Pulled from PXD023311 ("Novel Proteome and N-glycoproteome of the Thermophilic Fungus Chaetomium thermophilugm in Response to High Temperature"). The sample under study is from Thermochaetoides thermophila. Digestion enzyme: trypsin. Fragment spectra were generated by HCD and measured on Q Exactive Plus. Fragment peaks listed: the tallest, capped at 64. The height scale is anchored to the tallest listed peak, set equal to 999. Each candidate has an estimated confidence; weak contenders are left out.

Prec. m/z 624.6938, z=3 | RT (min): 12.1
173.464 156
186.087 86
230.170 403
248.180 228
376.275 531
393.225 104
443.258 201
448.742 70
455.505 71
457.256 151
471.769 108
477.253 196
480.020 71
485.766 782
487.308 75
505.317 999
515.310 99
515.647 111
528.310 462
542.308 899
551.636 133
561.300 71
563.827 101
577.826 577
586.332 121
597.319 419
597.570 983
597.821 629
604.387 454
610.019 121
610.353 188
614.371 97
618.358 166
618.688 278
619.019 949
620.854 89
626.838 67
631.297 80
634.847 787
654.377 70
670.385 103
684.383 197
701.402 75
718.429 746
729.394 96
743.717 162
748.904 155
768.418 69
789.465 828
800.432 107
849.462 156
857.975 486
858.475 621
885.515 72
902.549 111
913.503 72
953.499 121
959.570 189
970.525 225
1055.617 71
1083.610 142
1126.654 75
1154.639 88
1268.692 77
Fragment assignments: 186.087 int(QG), 230.170 whole tag, 376.275 y1, 393.225 b5 2+, 448.742 b6-NH3 2+, 457.256 b6 2+, 477.253 b7-NH3 2+, 485.766 b7 2+, 487.308 y2-H2O, 505.317 y2, 542.308 b8 2+, 577.826 b9 2+, 604.387 y3, 618.688 parent-H2O 3+, 619.019 parent-NH3 3+, 634.847 b10 2+, 654.377 b4-NH3, 684.383 b11 2+, 701.402 y4-NH3, 718.429 y4, 748.904 b12 2+, 768.418 b5-NH3, 789.465 y5, 885.515 y6-NH3, 902.549 y6, 913.503 b6, 953.499 b7-NH3, 959.570 y7, 970.525 b7, 1055.617 a8, 1083.610 b8, 1126.654 a9, 1154.639 b9, 1268.692 b10
Top candidate: [TMT6plex]-RTPSNQGLANVEK[TMT6plex]
Chance of being right: 0.99
Modifications: a TMT 6/10/11-plex tag on the N-terminus and a TMT 6/10/11-plex tag on K13
Chemical formula: C74[13C]8H140N22[15N]2O25
Calculated monoisotopic mass: 1871.0631 Da
Intensity explained: 62%
Backbone bonds with an ion: 8 of 12
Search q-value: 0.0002
Organism: Chaetomium thermophilum
Order taken from the database: R1-N5